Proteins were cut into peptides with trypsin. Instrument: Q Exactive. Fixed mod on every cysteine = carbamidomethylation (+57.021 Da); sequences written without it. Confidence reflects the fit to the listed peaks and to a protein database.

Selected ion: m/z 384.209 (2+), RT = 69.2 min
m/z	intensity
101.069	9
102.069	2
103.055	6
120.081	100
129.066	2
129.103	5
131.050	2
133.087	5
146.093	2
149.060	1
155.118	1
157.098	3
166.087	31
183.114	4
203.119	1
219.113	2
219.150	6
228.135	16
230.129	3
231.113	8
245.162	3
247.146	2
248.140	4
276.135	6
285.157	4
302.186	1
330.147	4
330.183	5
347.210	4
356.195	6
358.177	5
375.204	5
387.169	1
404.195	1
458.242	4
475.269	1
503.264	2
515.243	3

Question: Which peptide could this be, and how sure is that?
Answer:
  AGVQFVF (prob. 95%)

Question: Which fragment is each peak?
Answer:
m/z 101.069: a2
m/z 120.081: Imm-F
m/z 129.066: b2
m/z 129.103: internal GV-CO
m/z 157.098: internal GV
m/z 166.087: y1
m/z 228.135: b3
m/z 247.146: y2-H2O
m/z 248.140: internal QF-CO
m/z 276.135: internal QF
m/z 285.157: internal GVQ
m/z 356.195: b4
m/z 375.204: p-H2O²⁺
m/z 475.269: a5
m/z 503.264: b5

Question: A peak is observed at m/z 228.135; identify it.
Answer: m/z 228.135: b3, the first 3 residues (AGV), charge 1+.